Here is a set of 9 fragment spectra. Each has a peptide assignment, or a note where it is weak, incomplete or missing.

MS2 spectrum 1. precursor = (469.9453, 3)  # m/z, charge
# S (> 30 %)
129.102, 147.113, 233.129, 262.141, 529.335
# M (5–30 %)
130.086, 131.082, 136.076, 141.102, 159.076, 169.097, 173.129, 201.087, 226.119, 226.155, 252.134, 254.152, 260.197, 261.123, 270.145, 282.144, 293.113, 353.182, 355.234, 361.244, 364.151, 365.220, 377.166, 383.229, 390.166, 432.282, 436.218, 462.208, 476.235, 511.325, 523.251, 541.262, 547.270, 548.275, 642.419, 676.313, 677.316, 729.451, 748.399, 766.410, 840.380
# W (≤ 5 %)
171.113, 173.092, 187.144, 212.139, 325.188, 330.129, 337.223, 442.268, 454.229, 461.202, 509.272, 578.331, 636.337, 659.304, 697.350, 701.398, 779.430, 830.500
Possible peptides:
  PKPPSATSIPATLK 99%
Bond coverage: 10 of 13 | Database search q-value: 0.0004 | Measured neutral mass: 1406.814 Da
Explained peaks:
529.335: y5
129.102: y1-H2O
147.113: y1
270.145: int(PAT)
130.086: y1-NH3
361.244: y3
252.134: int(PAT-H2O)
260.197: y2
226.155: b2
748.399: b8-H2O
282.144: int(PPS)
766.410: b8
383.229: int(IPAT)
511.325: y5-H2O
353.182: int(PPSA)
432.282: y4
254.152: b5(2+)
729.451: y7
642.419: y6
541.262: int(PPSATS)
442.268: y9-H2O(2+)
454.229: int(PPSAT)
578.331: b6
830.500: y8

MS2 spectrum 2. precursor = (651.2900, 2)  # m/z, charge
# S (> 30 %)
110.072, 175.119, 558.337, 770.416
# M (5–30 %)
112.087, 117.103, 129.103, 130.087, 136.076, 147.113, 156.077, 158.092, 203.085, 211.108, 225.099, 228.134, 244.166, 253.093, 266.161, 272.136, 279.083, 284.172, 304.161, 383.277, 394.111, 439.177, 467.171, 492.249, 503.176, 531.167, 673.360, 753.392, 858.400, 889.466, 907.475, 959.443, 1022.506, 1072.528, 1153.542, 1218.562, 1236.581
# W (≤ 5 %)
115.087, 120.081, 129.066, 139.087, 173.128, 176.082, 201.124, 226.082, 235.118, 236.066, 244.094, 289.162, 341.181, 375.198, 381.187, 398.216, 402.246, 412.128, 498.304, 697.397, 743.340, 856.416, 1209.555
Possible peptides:
  M[+15.9949]MDHPDGVINR picked at isotope +1 85%
Bond coverage: 9 of 10 | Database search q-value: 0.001 | Measured neutral mass: 1300.565 Da (M+1 peak)
Explained peaks:
770.416: y7
110.072: immonium H
558.337: y5
175.119: y1
228.134: int(IN)
907.475: y8
225.099: int(DH-CO)
467.171: b4-CH4SO
253.093: int(DH)
673.360: y6
889.466: y8-H2O
394.111: b3
503.176: a4
279.083: b2
1022.506: y9
272.136: y2-NH3
1153.542: y10
531.167: b4
112.087: immonium R-NH3
753.392: y7-NH3
158.092: y1-NH3
235.118: int(HP)
289.162: y2
402.246: y3

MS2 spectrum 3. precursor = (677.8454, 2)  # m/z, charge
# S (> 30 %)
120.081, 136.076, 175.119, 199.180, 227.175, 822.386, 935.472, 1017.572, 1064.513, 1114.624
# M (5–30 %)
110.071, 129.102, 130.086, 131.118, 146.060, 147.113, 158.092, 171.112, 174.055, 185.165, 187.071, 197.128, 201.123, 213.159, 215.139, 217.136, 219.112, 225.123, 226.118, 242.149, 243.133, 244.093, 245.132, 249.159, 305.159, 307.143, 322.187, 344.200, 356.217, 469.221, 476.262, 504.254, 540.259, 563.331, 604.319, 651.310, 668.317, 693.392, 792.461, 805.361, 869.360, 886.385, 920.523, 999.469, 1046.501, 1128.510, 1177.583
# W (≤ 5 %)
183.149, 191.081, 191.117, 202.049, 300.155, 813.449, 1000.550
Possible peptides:
  ILELW[+31.9898]QAM[+15.9949]FR 90%
Bond coverage: 8 of 9 | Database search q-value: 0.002 | Measured neutral mass: 1353.676 Da
Explained peaks:
199.180: a2
1064.513: y8-CH4SO
227.175: b2
935.472: y7-CH4SO
120.081: immonium F
175.119: y1
822.386: y6-CH4SO
1128.510: y8
356.217: b3
668.317: y5
540.259: y4
886.385: y6
604.319: y5-CH4SO
999.469: y7
476.262: y4-CH4SO
322.187: y2
469.221: y3
869.360: y6-NH3
305.159: y2-NH3
158.092: y1-NH3

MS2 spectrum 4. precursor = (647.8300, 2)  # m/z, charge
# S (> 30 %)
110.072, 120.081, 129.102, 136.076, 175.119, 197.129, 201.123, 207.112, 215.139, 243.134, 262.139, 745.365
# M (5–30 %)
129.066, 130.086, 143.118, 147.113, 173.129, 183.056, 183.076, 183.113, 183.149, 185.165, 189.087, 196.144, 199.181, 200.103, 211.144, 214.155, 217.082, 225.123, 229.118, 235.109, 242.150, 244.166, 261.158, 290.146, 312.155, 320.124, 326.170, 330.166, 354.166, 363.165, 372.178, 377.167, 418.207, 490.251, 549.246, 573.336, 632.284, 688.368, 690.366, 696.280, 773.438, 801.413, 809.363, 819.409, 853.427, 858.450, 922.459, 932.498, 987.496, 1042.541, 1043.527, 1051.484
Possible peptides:
  YAQIESLLDDK 99%
Bond coverage: 8 of 10 | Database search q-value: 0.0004 | Measured neutral mass: 1293.645 Da
Explained peaks:
136.076: immonium Y
207.112: a2
129.102: y1-H2O
262.139: y2
147.113: y1
819.409: y7
690.366: y6
932.498: y8
235.109: b2
490.251: y4
377.167: y3
363.165: b3
130.086: y1-NH3
1042.541: y9-H2O
1043.527: y9-NH3
330.166: int(IES)
312.155: int(IES-H2O)

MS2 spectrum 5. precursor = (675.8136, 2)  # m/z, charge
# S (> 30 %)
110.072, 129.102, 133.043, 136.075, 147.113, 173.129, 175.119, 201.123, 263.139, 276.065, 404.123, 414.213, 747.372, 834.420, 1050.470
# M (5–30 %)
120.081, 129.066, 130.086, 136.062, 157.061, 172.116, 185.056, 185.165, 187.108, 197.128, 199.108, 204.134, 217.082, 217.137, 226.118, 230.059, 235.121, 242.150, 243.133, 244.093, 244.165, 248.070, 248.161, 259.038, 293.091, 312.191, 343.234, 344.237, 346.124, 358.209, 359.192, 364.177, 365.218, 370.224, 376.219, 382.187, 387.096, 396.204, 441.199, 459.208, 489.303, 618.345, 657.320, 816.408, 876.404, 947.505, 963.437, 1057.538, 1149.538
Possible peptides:
  C[+57.0215]DQLSEELQTK 99%
Bond coverage: 8 of 10 | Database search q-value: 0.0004 | Measured neutral mass: 1349.613 Da
Explained peaks:
404.123: b3
834.420: y7
276.065: b2
133.043: a1
147.113: y1
129.102: y1-H2O
248.161: y2
947.505: y8
346.124: int(SEE)
359.192: y3-NH3
489.303: y4
130.086: y1-NH3
376.219: y3
358.209: y3-H2O
618.345: y5
459.208: int(LSEE)
816.408: y7-H2O
387.096: b3-NH3
248.070: a2

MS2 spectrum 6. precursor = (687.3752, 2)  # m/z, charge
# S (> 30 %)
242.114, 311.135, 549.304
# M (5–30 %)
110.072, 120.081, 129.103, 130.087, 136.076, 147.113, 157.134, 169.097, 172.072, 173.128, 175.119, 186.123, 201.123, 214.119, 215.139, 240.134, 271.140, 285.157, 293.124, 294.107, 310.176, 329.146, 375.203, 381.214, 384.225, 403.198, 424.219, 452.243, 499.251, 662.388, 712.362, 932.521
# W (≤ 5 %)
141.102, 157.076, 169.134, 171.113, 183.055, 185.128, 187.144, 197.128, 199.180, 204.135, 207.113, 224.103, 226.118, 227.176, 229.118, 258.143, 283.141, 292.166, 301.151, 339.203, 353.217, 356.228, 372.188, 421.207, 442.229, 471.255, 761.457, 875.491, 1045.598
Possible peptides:
  [+27.9949]-NVSLGNVIPAAYK 90%
Bond coverage: 10 of 12 | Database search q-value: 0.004 | Measured neutral mass: 1372.736 Da
Explained peaks:
549.304: y5
311.135: b3-H2O
242.114: b2
240.134: int(PAA)
329.146: b3
214.119: a2
932.521: y9
424.219: b4-H2O
271.140: int(GNV)
662.388: y6
310.176: y2
136.076: immonium Y
147.113: y1
173.128: int(SL-CO)
403.198: int(PAAY)
381.214: y3
129.103: y1-H2O
201.123: int(SL)
169.097: int(PA)
712.362: b7
130.087: y1-NH3
172.072: int(GN)
384.225: int(LGNV)
499.251: b5
285.157: int(LGN)
258.143: int(SLG)
875.491: y8
141.102: int(PA-CO)
761.457: y7
353.217: int(IPAA)
471.255: a5
1045.598: y10
171.113: int(LG)
301.151: a3
442.229: b4
372.188: int(SLGN)
224.103: b2-H2O
292.166: y2-H2O

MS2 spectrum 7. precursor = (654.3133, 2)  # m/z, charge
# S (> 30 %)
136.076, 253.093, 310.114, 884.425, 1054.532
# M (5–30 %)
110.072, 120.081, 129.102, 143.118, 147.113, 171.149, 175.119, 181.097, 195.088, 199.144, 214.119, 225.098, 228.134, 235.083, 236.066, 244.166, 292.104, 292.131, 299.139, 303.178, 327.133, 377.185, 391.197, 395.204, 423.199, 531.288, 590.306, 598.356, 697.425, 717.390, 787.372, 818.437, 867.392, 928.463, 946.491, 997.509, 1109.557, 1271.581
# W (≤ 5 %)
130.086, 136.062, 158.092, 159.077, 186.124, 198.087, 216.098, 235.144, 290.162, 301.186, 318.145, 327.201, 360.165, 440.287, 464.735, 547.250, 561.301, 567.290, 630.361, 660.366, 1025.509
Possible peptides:
  DHGLPGYTQYR picked at isotope +1 99%
Bond coverage: 6 of 10 | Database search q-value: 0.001 | Measured neutral mass: 1306.612 Da (M+1 peak)
Explained peaks:
884.425: y7
310.114: b3
253.093: b2
136.076: immonium Y
1054.532: y9
110.072: immonium H
175.119: y1
292.104: b3-H2O
395.204: a4
225.098: a2
867.392: y7-NH3
423.199: b4
195.088: int(HG)
292.131: int(QY)
997.509: y8
787.372: y6
235.083: b2-H2O
158.092: y1-NH3
547.250: int(PGYTQ)
318.145: int(PGY)
567.290: y4

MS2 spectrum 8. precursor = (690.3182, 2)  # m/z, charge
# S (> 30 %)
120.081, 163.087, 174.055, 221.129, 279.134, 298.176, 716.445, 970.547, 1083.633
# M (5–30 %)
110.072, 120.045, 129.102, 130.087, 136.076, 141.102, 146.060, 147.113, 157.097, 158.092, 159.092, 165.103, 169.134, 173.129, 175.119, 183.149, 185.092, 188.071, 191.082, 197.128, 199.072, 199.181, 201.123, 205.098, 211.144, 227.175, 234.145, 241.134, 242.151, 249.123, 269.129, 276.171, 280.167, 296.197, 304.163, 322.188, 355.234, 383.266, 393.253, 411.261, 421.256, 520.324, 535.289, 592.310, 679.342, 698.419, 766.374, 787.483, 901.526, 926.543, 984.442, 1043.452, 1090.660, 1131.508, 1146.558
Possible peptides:
  TFFW[+31.9898]SSGPGFSK 75%
Measured neutral mass: 1378.622 Da
Explained peaks:
221.129: a2
120.081: immonium F
766.374: y8
249.123: b2
129.102: y1-H2O
1131.508: y10
535.289: y5
147.113: y1
592.310: y6
234.145: y2
679.342: y7
984.442: y9
130.087: y1-NH3
159.092: immonium W

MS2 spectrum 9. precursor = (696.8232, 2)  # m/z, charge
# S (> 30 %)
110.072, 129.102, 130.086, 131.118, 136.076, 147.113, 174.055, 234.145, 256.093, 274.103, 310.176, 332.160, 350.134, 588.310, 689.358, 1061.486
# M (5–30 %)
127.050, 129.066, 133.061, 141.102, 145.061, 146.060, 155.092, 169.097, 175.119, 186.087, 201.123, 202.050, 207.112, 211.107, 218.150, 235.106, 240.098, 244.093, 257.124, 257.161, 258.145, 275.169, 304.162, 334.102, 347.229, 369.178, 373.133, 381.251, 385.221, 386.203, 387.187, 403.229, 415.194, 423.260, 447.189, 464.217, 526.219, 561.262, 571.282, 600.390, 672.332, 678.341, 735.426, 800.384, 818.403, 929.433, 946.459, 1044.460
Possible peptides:
  LW[+31.9898]DQETGQQQK 90%
Bond coverage: 8 of 10 | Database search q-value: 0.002 | Measured neutral mass: 1391.632 Da
Explained peaks:
129.102: y1-H2O
689.358: y6
147.113: y1
1061.486: y9
588.310: y5
332.160: b2
130.086: y1-NH3
386.203: y3-NH3
818.403: y7
929.433: y8-NH3
275.169: y2
385.221: y3-H2O
258.145: y2-NH3
403.229: y3
800.384: y7-H2O
447.189: b3
257.161: y2-H2O
1044.460: y9-NH3
304.162: a2
672.332: y6-NH3
373.133: int(DQE)
571.282: y5-NH3
415.194: int(TGQQ)
946.459: y8

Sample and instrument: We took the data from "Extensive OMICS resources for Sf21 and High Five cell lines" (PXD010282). The study covers Spodoptera frugiperda and Trichoplusia ni. The digestion used trypsin. Where isotope peaks gave a fragment's charge, it was converted to its singly charged m/z.